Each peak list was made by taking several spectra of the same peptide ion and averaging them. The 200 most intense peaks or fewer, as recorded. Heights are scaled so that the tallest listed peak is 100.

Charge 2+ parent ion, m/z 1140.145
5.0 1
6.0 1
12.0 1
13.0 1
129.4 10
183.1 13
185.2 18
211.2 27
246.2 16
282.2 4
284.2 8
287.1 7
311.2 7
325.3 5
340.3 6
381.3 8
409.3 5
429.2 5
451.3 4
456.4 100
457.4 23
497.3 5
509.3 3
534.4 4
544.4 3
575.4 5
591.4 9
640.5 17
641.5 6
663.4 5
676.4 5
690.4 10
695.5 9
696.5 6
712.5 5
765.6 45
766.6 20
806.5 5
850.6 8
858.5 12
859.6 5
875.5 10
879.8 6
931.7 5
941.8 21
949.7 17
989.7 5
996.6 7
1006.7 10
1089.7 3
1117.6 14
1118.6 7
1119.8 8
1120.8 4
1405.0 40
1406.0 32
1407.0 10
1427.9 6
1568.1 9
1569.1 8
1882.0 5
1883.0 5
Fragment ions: 185.2 a2+, 246.2 y2+, 284.2 b3+, 381.3 b4-NH3+, 456.4 y4+, 457.4 y4+ isotope, 534.4 b6-H2O+, 695.5 b7-NH3+, 712.5 b7+, 765.6 y7+, 766.6 y7+ isotope, 858.5 b8-NH3+, 859.6 b8-NH3+ isotope, 875.5 b8+, 941.8 y17++, 989.7 y9-NH3+, 1006.7 y9+, 1119.8 y10+, 1120.8 y10+ isotope, 1405.0 y13+, 1406.0 y13+ isotope, 1568.1 y14+, 1569.1 y14+ isotope, 1882.0 y17+, 1883.0 y17+ isotope
Candidate: LVANPGC(cam)YPTSIQLPLVPLVK [0.90]
Bond coverage: 9 of 20

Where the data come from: The sample was obtained from Zea mays. Fragmentation | HCD. Fragments were measured at unit resolution, so match them within 0.5 m/z.